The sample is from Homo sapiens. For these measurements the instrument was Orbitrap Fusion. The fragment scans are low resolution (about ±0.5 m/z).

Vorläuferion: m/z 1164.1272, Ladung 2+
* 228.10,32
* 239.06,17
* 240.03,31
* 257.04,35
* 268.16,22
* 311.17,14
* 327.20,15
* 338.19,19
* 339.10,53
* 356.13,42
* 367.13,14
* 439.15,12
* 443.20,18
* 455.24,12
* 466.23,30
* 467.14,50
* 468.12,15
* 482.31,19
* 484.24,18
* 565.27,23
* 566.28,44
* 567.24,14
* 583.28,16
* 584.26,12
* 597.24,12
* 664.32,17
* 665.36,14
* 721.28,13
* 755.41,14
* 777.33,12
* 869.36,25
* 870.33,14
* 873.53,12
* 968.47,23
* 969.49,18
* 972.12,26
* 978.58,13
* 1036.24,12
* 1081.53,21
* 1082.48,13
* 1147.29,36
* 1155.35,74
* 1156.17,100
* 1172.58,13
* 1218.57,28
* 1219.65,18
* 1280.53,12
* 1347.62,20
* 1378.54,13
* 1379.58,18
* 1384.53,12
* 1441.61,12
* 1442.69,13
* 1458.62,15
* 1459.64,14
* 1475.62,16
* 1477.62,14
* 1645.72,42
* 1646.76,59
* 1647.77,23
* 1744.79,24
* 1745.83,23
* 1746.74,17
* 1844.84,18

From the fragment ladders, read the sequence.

A neutral mass of 2326.240 Da follows from the precursor at m/z 1164.1272 with charge 2+.

With water plus a proton (19.018) as the starting point, the y ladder from the C-terminus reads:
y ion 268.16: +249.14 = a gap, not read here
y ion 367.13: +98.97 = V
y ion 482.31: +115.18 = D
y ion 597.24: +114.93 = D
y ion 755.41: +158.17 = a gap, perhaps A + S, or G + T
y ion 869.36: +113.95 = N
y ion 968.47: +99.11 = V
y ion 1081.53: +113.06 = L/I
y ion 1218.57: +137.04 = H
y ion 1347.62: +129.05 = E
y ion 1475.62: +128.00 = K/Q
y ion 1645.72: +170.10 = a gap, perhaps A + V, or G + L/I
y ion 1744.79: +99.07 = V
Interval from the last y ion to the full peptide (MH+): 582.46 = a gap, not read here

From a start of one proton (1.007), the b ions read from the N-terminal end:
b2 257.04: +256.03 = perhaps K/Q + K/Q
b3 356.13: +99.09 = V
b4 484.24: +128.11 = K/Q
b5 583.28: +99.04 = V

That gives [gap 256.03]V(K/Q)VV[gap 170.10](K/Q)EHLVN[gap 158.17]DDV[gap 249.14]; these steps do not settle the rest. L stands for leucine or isoleucine, which have the same mass.

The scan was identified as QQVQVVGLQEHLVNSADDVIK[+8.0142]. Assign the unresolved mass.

256.03 = QQ (calculated 256.117)
170.10 = GL (calculated 170.106)
158.17 = SA (calculated 158.069)
249.14 = IK[+8.0142] (calculated 249.193)
Whole peptide: calculated 2326.237 Da, measured 2326.240.

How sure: very strong, 99%
Assignments: 268.16 y2+ +IK[+8.0142] | 367.13 y3+ +V | 482.31 y4+ +D | 597.24 y5+ +D | 755.41 y7+ +SA | 869.36 y8+ +N | 968.47 y9+ +V | 1081.53 y10+ +L | 1218.57 y11+ +H | 1347.62 y12+ +E | 1475.62 y13+ +Q | 1645.72 y15+ +GL | 1744.79 y16+ +V | 1036.24 y19++ +VQV | 257.04 b2+ +QQ | 356.13 b3+ +V | 484.24 b4+ +Q | 583.28 b5+ +V | 239.06 b2-H2O+ | 240.03 b2-NH3+ | 338.19 b3-H2O+ | 339.10 b3-NH3+ | 466.23 b4-H2O+ | 467.14 b4-NH3+ | 565.27 b5-H2O+ | 566.28 b5-NH3+ | 664.32 b6-H2O+ | 721.28 b7-H2O+ | 1441.61 b13-NH3+ | 1458.62 y13-NH3+ or b13+ | 1155.35 p-H2O++ | 468.12 b4-NH3+ isotope | 567.24 b5-NH3+ isotope | 870.33 y8+ isotope | 969.49 y9+ isotope | 1082.48 y10+ isotope | 1219.65 y11+ isotope | 1442.69 b13-NH3+ isotope | 1745.83 y16+ isotope